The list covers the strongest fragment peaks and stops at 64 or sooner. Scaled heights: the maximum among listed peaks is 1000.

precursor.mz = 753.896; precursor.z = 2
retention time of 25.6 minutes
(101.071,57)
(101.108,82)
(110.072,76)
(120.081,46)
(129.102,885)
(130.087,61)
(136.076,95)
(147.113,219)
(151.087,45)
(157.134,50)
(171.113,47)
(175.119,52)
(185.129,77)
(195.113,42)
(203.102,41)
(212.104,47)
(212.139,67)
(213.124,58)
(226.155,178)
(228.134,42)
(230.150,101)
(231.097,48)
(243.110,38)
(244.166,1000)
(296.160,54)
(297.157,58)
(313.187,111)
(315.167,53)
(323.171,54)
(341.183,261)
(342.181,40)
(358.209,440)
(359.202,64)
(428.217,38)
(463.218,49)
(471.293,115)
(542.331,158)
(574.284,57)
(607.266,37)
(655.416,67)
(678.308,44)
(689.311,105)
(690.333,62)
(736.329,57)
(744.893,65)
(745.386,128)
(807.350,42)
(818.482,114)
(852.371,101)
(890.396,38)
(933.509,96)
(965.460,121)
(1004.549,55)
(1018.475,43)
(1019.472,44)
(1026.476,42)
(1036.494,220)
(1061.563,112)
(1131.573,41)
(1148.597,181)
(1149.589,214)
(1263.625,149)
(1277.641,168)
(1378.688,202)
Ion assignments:
- y_1 +K, 147.113
- y_2 +P, 244.166
- y_3 +N, 358.209
- y_4 +I, 471.293
- y_5 +A, 542.331
- y_6 +L, 655.416
- y_7 +Y, 818.482
- y_8 +D, 933.509
- y_9 +A, 1004.549
- y_10 +G, 1061.563
- y_11 +S, 1148.597
- y_12 +E, 1277.641
- y_13 +T, 1378.688
- b_2 +KT, 230.150
- b_6, 574.284
- b_7 +D, 689.311
- b_8 +Y, 852.371
- b_9 +L, 965.460
- b_10 +A, 1036.494
- b_11 +I, 1149.589
- b_12 +N, 1263.625
- y_1-H2O, 129.102
- y_1-NH3, 130.087
- y_2-H2O, 226.155
- b_2-H2O, 212.139
- b_2-NH3, 213.124
- b_3-H2O, 341.183
- b_4-H2O, 428.217
- b_10-NH3, 1019.472
- b_11-H2O, 1131.573
- a_1, 101.108
- precursor-H2O²⁺, 744.893
- precursor-NH3²⁺, 745.386
- internal-LA-CO, 157.134
- internal-LA, 185.129
- internal-TE-CO, 203.102
- internal-NP, 212.104
- internal-IN, 228.134
- internal-TE, 231.097
- internal-ADYL, 463.218
- immonium Y, 136.076
Match: KTESGADYLAINPK, very strong
Molecular formula: C66H107N17O23; Explained intensity: 84%

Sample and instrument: Proteolysis: trypsin. Source instrument: Q Exactive.